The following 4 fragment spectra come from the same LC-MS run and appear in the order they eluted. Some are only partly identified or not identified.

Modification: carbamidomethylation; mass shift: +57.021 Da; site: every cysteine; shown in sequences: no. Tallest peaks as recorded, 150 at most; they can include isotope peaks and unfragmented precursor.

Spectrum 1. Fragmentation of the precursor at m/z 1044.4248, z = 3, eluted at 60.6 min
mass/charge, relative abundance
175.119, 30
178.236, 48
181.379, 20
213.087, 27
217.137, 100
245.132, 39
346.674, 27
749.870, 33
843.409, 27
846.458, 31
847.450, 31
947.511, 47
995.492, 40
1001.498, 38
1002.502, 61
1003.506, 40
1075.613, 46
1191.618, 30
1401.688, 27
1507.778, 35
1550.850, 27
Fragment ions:
- 175.119: y1 +R
- 846.458: y7
- 947.511: y8 +T
- 1075.613: y9 +K
- 843.409: y14^2+
- 245.132: b2 +ML
- 217.137: a2
Top hit: MLAES(ph)DDSGDEESVS(ph)QTDKTELQSTLR (confidence 0.15); alternatively MLAESDDS(ph)GDEESVS(ph)QTDKTELQSTLR (confidence 0.15); alternatively MLAESDDSGDEES(ph)VS(ph)QTDKTELQSTLR (confidence 0.10)
These differ only in where the modification sits.

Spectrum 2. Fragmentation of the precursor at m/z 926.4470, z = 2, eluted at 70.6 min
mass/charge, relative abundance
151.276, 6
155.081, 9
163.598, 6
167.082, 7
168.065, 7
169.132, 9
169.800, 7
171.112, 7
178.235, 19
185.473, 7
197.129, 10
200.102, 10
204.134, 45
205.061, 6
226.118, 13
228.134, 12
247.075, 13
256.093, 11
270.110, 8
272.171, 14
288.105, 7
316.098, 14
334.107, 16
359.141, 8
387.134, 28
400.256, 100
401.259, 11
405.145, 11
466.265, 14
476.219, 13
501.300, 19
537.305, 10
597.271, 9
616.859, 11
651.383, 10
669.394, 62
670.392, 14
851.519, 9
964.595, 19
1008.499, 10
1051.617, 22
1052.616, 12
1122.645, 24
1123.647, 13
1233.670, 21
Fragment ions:
- 204.134: y2 +GK
- 400.256: y4 +PV
- 501.300: y5 +T
- 669.394: y7 +PA
- 247.075: b2 +MD
- 334.107: b3 +S
- 405.145: b4 +A
- 651.383: y7-H2O
- 1051.617: y11-H3PO4
- 1122.645: y12-H3PO4
- 316.098: b3-H2O
- 387.134: b4-H2O
- 169.132: int PV-CO
- 171.112: int AV
- 197.129: int PV
- 200.102: int QA
- 228.134: int VQ
- 466.265: int PATPV
- 401.259: y4 isotope
- 670.392: y7 isotope
- 1052.616: y11-H3PO4 isotope
- 1123.647: y12-H3PO4 isotope
Top hit: MDSAVQASLS(ph)LPATPVGK (confidence 0.75); alternatively MDSAVQAS(ph)LSLPATPVGK (confidence 0.15)
These differ only in where the modification sits.

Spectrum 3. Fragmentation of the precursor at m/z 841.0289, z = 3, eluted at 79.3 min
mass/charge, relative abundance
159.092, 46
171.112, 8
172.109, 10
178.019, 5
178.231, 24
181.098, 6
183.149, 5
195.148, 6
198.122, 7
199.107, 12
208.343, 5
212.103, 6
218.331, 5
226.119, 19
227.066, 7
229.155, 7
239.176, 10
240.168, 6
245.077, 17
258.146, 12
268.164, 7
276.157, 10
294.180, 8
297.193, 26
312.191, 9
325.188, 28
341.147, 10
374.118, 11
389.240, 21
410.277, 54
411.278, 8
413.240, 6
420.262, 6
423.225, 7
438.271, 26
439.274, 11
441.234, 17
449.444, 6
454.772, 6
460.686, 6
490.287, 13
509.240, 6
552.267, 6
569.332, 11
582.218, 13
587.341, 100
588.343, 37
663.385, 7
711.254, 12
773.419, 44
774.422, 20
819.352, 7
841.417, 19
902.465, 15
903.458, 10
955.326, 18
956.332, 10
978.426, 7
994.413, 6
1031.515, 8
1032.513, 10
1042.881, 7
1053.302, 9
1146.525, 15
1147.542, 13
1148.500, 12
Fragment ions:
- 276.157: y2 +EK
- 389.240: y3 +L
- 490.287: y4 +T
- 587.341: y5 +P
- 294.180: y5^2+
- 773.419: y6 +W
- 902.465: y7 +E
- 1031.515: y8 +E
- 1146.525: y9 +D
- 171.112: b2 +LG
- 268.164: b3 +P
- 325.188: b4 +G
- 438.271: b5 +L
- 663.385: b7 +PQ
- 258.146: y2-H2O
- 569.332: y5-H2O
- 420.262: b5-H2O
- 240.168: a3
- 297.193: a4
- 410.277: a5
- 181.098: int PT-H2O
- 199.107: int PT
- 212.103: int GPG
- 226.119: int PQ
- 227.066: int DE-H2O
- 245.077: int DE
- 312.191: int PTL
- 341.147: int PQD
- 374.118: int DEE
- 441.234: int PTLE
- 159.092: imm(W)
- 411.278: a5 isotope
- 439.274: b5 isotope
- 588.343: y5 isotope
- 774.422: y6 isotope
Top hit: LGPGLPQDGS(ph)DEEDEEWPTLEK (confidence 0.99)
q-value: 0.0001
Order not shown by the fragments: L1-G2, P6-Q7, D8-E13, E21-K22

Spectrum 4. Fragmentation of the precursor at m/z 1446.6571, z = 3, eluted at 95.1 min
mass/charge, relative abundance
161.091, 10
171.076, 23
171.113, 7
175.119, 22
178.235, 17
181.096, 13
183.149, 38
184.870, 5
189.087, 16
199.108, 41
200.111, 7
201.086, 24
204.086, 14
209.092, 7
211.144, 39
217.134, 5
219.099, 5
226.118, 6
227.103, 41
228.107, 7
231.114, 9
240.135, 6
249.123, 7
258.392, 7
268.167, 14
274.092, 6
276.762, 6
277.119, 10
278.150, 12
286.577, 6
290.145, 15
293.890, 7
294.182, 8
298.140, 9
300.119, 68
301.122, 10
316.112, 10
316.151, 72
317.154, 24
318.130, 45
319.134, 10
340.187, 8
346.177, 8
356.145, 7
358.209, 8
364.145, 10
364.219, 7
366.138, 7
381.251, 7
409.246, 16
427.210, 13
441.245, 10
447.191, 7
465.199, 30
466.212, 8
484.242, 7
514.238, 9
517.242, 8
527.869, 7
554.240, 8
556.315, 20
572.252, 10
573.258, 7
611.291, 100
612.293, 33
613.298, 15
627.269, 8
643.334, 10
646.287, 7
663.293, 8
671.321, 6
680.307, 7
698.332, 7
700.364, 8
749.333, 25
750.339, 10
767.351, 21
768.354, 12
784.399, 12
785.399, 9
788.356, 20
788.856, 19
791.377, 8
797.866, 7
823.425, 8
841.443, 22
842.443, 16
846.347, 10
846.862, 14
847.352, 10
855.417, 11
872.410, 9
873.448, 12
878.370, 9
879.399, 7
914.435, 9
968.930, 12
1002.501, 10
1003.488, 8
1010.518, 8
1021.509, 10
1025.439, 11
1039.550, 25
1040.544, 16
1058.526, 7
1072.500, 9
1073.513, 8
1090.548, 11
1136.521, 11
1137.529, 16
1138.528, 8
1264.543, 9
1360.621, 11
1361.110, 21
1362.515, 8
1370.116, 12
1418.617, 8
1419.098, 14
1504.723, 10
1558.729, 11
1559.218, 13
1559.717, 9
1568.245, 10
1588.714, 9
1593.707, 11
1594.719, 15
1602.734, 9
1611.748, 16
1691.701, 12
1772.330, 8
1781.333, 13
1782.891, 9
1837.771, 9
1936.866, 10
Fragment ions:
- 175.119: y1 +R
- 290.145: y2 +D
- 427.210: y3 +H
- 514.238: y4 +S
- 611.291: y5 +P
- 1691.701: y14
- 846.347: y14^2+
- 189.087: b2 +TS
- 318.130: b3 +E
- 465.199: b4 +F
- 663.293: b6 +PT
- 873.448: b8 +PL
- 680.307: y6-H3PO4
- 767.351: y7-H3PO4
- 1025.439: y9-H3PO4
- 1362.515: y11-H2O
- 1593.707: y14-H3PO4
- 171.076: b2-H2O
- 300.119: b3-H2O
- 447.191: b4-H2O
- 855.417: b8-H2O
- 1002.501: b9-H2O
- 161.091: a2
- 268.167: int GPL
- 340.187: int PLE
- 346.177: int FPT
- 409.246: int PTPL
- 556.315: int PTPLF
- 572.252: int PVACGS
- 301.122: b3-H2O isotope
- 319.134: b3 isotope
- 573.258: int PVACGS isotope
- 612.293: y5 isotope
- 613.298: y5 2nd isotope
- 768.354: y7-H3PO4 isotope
- 1594.719: y14-H3PO4 isotope
Top hit: TSEFPTPLFSGPLEPVACGSVISEGSPLTEQEESS(ph)PSHDR (confidence 0.85)
Order not shown by the fragments: T1-S2, P5-T6, P7-L8, F9-S26, P27-S35

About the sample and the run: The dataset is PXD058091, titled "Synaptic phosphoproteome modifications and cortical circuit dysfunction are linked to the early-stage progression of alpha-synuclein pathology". The sample analysed here came from Mus musculus. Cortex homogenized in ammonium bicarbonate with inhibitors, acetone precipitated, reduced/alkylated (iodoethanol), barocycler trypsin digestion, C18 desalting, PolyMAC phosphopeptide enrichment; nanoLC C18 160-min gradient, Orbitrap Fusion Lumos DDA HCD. Recorded for this sample: strain: C57; material: sensorimotor cortex homogenate; treatment: alpha-synuclein preformed fibrils; time: 3 months post-injection; extract: phosphopeptide enrichment (PolyMAC). Cleavage enzyme: trypsin. Instrument: Orbitrap Fusion Lumos (fragmentation by HCD).